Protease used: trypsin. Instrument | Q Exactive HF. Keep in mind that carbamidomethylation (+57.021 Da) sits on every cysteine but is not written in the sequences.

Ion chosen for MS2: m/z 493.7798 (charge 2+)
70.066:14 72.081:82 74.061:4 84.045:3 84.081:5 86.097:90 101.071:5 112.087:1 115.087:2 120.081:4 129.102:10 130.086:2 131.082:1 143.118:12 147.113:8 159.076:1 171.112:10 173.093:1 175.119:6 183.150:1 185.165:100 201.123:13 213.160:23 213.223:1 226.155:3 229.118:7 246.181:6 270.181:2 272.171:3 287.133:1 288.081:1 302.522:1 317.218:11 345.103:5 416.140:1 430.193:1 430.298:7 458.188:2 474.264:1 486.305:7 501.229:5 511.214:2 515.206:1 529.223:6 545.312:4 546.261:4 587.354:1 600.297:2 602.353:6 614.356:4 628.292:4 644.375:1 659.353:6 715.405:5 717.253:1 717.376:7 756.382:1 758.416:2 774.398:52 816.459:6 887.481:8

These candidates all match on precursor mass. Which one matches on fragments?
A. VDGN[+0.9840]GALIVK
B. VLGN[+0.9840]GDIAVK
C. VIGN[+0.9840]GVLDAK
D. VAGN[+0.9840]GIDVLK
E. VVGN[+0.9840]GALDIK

The answer is B, VLGN[+0.9840]GDIAVK.

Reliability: 0.99
Labelled peaks:
immonium V 72.08
immonium K-NH3 84.08
immonium L/I 86.10
y1-H2O 129.10
y1-NH3 130.09
int LG-CO 143.12
y1 147.11
int LG 171.11
a2 185.17
int DI-CO 201.12
b2 213.16
int DI 229.12
y2 246.18
b3 270.18
int N[+0.9840]GD 288.08
y3 317.22
int GN[+0.9840]GD 345.10
y4 430.30
y6 602.35
y7 717.38
y8-H2O 756.38
y8 774.40
y9 887.48